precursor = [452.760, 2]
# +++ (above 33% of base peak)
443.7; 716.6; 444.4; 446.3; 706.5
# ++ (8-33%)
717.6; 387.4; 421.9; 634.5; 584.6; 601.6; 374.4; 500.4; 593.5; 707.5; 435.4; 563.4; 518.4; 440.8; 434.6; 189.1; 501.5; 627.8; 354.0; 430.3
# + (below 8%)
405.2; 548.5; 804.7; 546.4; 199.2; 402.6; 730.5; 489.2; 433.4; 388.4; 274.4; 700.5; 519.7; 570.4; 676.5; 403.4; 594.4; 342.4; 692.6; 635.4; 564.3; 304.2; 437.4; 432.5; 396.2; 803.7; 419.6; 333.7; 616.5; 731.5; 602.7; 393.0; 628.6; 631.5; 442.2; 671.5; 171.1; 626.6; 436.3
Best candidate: TSDTLLVR
Match confidence: 0.99
Mods: none | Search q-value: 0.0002 | Organism: Selaginella moellendorffii | Precursor neutral mass: 903.505 Da
Ion assignments: [(171.1, "b2-18"), (189.1, "b2"), (274.4, "y2"), (304.2, "b3"), (387.4, "y3"), (388.4, "y3 13C"), (405.2, "b4"), (443.7, "precursor-18^2"), (500.4, "y4"), (518.4, "b5"), (584.6, "y5-17"), (601.6, "y5"), (602.7, "y5 13C"), (631.5, "b6"), (716.6, "y6"), (717.6, "y6 13C"), (730.5, "b7"), (803.7, "y7")]

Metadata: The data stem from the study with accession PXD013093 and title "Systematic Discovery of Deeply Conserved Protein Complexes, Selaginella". The biological source of the sample is Selaginella moellendorffii. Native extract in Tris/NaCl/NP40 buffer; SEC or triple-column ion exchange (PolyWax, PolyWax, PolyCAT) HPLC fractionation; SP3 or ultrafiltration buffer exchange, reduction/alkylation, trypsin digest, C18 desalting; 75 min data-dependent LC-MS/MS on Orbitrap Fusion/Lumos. Experimental condition: run type: fraction series; material: green tissue; extract: native protein extract, size exclusion chromatography; fraction: SEC fraction 04. The digestion used trypsin. Instrument used: Orbitrap Fusion Lumos. MS2 resolution: low (0.5 m/z tolerance).